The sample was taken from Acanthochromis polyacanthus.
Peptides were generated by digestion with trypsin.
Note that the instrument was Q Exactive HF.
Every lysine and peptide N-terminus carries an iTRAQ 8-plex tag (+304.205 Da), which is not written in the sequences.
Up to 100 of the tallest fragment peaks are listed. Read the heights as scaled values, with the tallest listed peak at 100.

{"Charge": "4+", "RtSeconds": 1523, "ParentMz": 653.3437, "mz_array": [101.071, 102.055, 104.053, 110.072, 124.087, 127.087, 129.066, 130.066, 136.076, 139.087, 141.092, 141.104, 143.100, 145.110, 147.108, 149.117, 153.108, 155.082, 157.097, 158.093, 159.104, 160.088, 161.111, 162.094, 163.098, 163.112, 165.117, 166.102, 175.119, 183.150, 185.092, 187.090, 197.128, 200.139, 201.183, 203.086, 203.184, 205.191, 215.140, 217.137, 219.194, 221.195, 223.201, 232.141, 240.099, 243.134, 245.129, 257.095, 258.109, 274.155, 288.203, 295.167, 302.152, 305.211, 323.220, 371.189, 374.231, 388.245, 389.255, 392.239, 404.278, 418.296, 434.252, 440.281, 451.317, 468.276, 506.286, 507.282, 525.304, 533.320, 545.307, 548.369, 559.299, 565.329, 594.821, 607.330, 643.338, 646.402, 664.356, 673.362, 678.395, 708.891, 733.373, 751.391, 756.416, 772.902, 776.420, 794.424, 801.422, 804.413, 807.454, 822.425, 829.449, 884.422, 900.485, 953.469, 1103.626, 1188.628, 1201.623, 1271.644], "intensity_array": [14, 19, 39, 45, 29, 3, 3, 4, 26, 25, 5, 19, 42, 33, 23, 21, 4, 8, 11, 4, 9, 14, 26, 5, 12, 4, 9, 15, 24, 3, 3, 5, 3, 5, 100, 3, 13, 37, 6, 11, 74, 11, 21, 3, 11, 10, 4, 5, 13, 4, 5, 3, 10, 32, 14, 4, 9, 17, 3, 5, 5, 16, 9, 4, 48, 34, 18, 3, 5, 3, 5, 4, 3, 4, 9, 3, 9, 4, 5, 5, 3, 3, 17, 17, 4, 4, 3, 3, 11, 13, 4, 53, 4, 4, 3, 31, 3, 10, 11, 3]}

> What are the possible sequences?
SNTGSAMLEQVAMTDRYK - 99%

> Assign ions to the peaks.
{"101.071": "imm(Q)", "102.055": "imm(E)", "104.053": "imm(M)", "136.076": "imm(Y)", "302.152": "int. VAM", "305.211": "whole tag", "371.189": "int. LEQ", "392.239": "b_1+", "434.252": "y_4-H2O++", "451.317": "y_1+", "506.286": "b_2+", "559.299": "y_6++", "594.821": "y_7++", "607.330": "b_3+", "664.356": "b_4+", "733.373": "b_5-H2O+", "751.391": "b_5+", "772.902": "y_10++", "794.424": "a_6+", "804.413": "b_6-H2O+", "822.425": "b_6+", "829.449": "y_11++", "953.469": "b_7+", "1188.628": "y_7+"}

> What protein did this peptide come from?
Synapsin-1 (A0A3Q1EWT8), residues 325 to 342.

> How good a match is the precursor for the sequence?
Error in ppm: +2.1 (calculated m/z 653.3423).

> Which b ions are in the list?
b1, b2, b3, b4, b5, b6 and b7.

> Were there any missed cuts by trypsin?
The chain stayed uncut after R16, which makes 1.